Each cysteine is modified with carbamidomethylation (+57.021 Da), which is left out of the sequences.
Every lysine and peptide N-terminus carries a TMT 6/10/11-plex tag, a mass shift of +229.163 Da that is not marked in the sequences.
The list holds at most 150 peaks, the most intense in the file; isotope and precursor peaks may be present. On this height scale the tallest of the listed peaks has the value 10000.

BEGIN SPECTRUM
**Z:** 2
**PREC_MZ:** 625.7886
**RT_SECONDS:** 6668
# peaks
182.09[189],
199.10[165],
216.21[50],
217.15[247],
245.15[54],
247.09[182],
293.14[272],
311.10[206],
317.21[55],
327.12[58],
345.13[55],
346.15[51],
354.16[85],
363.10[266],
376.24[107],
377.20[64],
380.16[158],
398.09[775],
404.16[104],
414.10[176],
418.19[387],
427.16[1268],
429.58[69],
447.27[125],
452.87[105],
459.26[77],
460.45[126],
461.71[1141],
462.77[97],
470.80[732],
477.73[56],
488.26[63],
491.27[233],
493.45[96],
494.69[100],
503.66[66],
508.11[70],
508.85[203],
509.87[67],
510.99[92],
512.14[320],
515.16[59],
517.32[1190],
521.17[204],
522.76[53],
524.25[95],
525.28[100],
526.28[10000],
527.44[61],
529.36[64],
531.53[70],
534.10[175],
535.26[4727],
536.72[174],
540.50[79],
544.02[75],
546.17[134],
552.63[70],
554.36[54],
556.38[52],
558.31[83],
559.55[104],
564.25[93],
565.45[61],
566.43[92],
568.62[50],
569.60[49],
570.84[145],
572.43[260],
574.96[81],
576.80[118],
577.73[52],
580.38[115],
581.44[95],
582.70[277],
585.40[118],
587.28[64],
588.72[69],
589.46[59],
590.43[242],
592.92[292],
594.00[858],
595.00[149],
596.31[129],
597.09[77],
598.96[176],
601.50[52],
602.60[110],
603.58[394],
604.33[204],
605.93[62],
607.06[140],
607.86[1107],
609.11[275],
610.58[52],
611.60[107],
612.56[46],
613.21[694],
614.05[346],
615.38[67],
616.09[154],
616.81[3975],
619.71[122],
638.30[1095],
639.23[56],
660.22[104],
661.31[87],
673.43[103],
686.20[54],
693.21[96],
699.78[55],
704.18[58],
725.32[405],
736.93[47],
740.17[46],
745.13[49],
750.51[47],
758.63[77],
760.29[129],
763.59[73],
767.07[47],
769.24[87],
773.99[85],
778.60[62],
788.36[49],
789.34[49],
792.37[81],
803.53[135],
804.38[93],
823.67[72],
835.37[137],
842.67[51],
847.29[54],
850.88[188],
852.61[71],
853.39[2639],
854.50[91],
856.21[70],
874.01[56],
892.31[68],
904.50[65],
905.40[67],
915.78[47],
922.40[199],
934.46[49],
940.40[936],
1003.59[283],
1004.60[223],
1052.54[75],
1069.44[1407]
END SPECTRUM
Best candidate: SSSFSQSEY [0.99]
Modifications: only the fixed ones; Formula: C51[13C]4H80N11[15N]O21; Calculated mass: 1249.5666 Da; Error: -3.1 ppm; Source protein: Poly [ADP-ribose] polymerase (Parp3, A0A8I5ZLL0); Location: 500-508; Species: Rattus norvegicus; Residues whose order the peaks leave open: S1-S3
Fragment annotation:
mz,ion
311.10,y2
398.09,y3
526.28,y4
613.21,y5
491.27,b3
638.30,b4
725.32,b5
853.39,b6
940.40,b7
1069.44,b8
293.14,y2-H2O
616.81,precursor-H2O^2+
527.44,y4 13C
614.05,y5 13C
639.23,b4 13C
854.50,b6 13C

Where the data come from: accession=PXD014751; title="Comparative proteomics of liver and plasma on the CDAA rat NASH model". Sampled organism(s): Rattus norvegicus. Conditions of this sample: strain: Han Wistar (RjHan:WI); time: 12 weeks on diet; diet: CDAA and CSAA animals mixed in one TMT plex. Proteins were subjected to digestion with trypsin. The instrument was Orbitrap Fusion Lumos, and the fragmentation method was CID. Fragment m/z values are accurate only to about 0.5.